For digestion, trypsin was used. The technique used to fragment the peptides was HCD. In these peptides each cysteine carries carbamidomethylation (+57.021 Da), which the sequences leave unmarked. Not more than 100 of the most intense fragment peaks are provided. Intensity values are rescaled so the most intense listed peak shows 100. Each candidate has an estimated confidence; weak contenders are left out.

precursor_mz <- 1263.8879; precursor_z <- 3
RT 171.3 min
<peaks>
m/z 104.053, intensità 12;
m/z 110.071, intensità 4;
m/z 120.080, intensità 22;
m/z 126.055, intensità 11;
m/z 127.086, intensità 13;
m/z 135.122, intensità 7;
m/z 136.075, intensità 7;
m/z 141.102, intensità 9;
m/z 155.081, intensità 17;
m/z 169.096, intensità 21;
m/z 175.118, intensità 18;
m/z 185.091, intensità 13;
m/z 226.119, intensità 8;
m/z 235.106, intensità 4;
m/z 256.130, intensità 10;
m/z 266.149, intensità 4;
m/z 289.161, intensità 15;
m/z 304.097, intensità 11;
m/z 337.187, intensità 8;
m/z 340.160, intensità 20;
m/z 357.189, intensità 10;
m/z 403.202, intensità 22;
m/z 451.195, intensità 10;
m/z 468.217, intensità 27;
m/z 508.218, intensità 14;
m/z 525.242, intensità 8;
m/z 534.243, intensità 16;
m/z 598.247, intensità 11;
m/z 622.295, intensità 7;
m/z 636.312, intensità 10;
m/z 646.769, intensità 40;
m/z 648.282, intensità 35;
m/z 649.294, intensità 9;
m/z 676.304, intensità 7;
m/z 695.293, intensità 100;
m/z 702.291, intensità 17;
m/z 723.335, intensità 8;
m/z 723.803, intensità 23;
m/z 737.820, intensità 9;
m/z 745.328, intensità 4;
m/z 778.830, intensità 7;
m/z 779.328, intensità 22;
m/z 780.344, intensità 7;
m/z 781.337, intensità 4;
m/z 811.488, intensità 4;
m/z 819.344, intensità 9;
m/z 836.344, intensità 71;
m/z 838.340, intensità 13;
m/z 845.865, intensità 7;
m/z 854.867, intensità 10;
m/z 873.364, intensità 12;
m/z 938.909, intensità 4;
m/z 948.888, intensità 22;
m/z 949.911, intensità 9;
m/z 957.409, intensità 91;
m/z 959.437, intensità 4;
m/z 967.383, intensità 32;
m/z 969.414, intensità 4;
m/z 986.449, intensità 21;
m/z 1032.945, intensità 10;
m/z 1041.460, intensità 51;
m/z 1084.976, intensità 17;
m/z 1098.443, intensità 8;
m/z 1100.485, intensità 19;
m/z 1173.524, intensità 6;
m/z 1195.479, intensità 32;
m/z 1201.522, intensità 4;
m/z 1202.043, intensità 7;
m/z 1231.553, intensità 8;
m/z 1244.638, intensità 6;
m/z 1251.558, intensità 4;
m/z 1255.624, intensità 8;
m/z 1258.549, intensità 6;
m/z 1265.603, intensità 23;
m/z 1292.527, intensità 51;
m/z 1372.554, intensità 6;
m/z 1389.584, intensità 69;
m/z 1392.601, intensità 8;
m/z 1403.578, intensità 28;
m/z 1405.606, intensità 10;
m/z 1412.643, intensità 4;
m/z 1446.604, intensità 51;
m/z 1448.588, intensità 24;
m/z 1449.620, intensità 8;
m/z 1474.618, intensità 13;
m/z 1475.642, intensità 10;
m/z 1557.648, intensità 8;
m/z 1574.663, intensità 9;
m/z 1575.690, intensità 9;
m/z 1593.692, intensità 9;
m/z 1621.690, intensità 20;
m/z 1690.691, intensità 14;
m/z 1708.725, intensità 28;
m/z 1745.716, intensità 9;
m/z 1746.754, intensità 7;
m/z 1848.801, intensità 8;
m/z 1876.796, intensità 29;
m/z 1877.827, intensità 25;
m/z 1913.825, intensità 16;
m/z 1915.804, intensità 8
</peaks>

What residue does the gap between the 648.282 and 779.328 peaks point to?
The distance between the peaks is 131.046, which fits the residue mass of methionine (M), 131.040.

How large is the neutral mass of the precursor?
3788.642 Da. Working: subtract the proton mass 1.00728 from the m/z, then multiply by 3.

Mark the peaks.
| m/z | ion |
|---|---|
| 695.293 | y12++ |
| 957.409 | y18++ |
| 836.344 | y7 |
| 1389.584 | y12 |
| 1446.604 | y13 |
| 1292.527 | y11 |
| 1041.460 | y20++ |
| 646.769 | y11++ |
| 648.282 | y5 |
| 1195.479 | y10 |
| 967.383 | y8 |
| 1876.796 | b19 |
| 1403.578 | b14 |
| 1708.725 | b17 |
| 468.217 | internal PAGNQ |
| 723.803 | y13++ |
| 779.328 | y6 |
| 403.202 | y3 |
| 120.080 | imm. F |
| 948.888 | y18-NH3++ |
| 169.096 | internal PA |
| 986.449 | b10 |
| 340.160 | internal PAGN |
| 1621.690 | b16 |
| 1100.485 | b11 |
| 175.118 | y1 |
| 155.081 | internal GP |
| 1084.976 | y21++ |
| 702.291 | b14++ |
| 534.243 | y4 |
| 1913.825 | y18 |
| 289.161 | y2 |
| 1690.691 | b17-H2O |
| 185.091 | internal SP |
| 1474.618 | b15 |
| 127.086 | internal GP-CO |
| 104.053 | imm. M |
| 873.364 | b9 |
| 598.247 | y10++ |
| 304.097 | b3 |
| 256.130 | internal SPA |
| 854.867 | b17++ |
| 1032.945 | y20-NH3++ |
| 1574.663 | y14 |
| 1593.692 | a16 |
| 141.102 | internal PA-CO |
| 1745.716 | y16 |
| 737.820 | b15++ |
| 525.242 | internal PAGNQG |
| 226.119 | internal PAG |
| 1231.553 | b12 |
| 337.187 | internal PAPA |
| 1848.801 | a19 |
| 1557.648 | y14-NH3 |
| 1098.443 | y9 |
| 845.865 | b17-H2O++ |
| 1372.554 | y12-NH3 |
| 969.414 | b10-NH3 |
| 266.149 | internal PAP |
| 1251.558 | y24++ |
| 938.909 | b19++ |
| 235.106 | internal FS |

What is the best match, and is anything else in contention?
MGDMGPRGAINMGDAFSPAPAGNQGPPPMMGMNMNNR [99%]

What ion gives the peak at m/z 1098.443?
Ion: y9. m/z: 1098.443. Corresponds to the last 9 residues (MMGMNMNNR), charge 1+.

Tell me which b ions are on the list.
b3, b9, b10, b11, b12, b14, b15, b16, b17 and b19.

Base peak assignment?
At m/z 695.293 the ion is y12++, which denotes the last 12 residues (PPPMMGMNMNNR), charge 2+.